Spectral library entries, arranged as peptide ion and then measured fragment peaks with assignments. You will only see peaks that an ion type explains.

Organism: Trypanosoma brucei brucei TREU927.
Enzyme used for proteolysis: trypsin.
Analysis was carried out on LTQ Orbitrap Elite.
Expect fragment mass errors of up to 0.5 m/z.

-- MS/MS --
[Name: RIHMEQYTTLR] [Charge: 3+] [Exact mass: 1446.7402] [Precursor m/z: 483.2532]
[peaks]
(175.1, 12%) (y1)
(334.3, 45%) (b5++)
(382.4, 13%) (y6-H2O++)
(389.3, 25%) (y3)
(390.4, 8%) (y3 M+1)
(398.4, 100%) (b6++)
(407.3, 53%) (b3)
(408.4, 8%) (b3 M+1)
(477.5, 22%) (precursor-H2O+++)
(490.3, 32%) (y4)
(491.4, 5%) (y4 M+1)
(538.2, 9%) (b4)
(590.0, 4%) (y9++)
(635.4, 5%) (y5-H2O)
(653.4, 36%) (y5)
(654.4, 14%) (y5 M+1)
(667.5, 17%) (b5)
(764.5, 3%) (y6-NH3)
(781.5, 19%) (y6)
(782.6, 7%) (y6 M+1)
(795.5, 6%) (b6)
(910.6, 6%) (y7)
Confidence in the match: 0.99

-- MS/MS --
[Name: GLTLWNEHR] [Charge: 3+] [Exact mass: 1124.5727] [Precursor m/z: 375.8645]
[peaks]
(143.1, 8%) (a2)
(171.1, 12%) (b2)
(175.1, 4%) (y1)
(272.1, 4%) (b3)
(369.9, 97%) (precursor-H2O+++)
(427.8, 22%) (y6++)
(478.2, 100%) (y7++)
Confidence in the match: 0.95

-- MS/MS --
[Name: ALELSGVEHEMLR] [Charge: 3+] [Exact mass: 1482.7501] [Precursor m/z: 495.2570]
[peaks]
(185.1, 10%) (b2)
(314.3, 2%) (b3)
(427.2, 3%) (b4)
(471.7, 3%) (y12+++)
(486.0, 13%) (y8++)
(529.4, 11%) (y9++)
(586.0, 21%) (y10++)
(641.3, 7%) (y11-H2O++)
(650.6, 100%) (y11++)
Confidence in the match: 0.99

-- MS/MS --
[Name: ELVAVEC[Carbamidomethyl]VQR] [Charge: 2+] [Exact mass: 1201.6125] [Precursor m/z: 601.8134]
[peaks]
(175.1, 5%) (y1)
(215.2, 11%) (a2)
(243.1, 17%) (b2)
(303.2, 9%) (y2)
(324.2, 21%) (b3-H2O)
(342.2, 12%) (b3)
(395.3, 39%) (b4-H2O)
(396.2, 5%) (b4-H2O M+1)
(413.4, 16%) (b4)
(431.3, 8%) (y7++)
(480.9, 30%) (y8++)
(512.3, 27%) (b5)
(562.3, 28%) (y4)
(563.3, 7%) (y4 M+1)
(623.4, 6%) (b6-H2O)
(673.3, 4%) (y5-H2O)
(691.4, 100%) (y5)
(692.5, 19%) (y5 M+1)
(790.5, 44%) (y6)
(791.4, 11%) (y6 M+1)
(861.5, 57%) (y7)
(862.5, 13%) (y7 M+1)
(900.5, 5%) (b8)
(960.6, 17%) (y8)
Confidence in the match: 0.99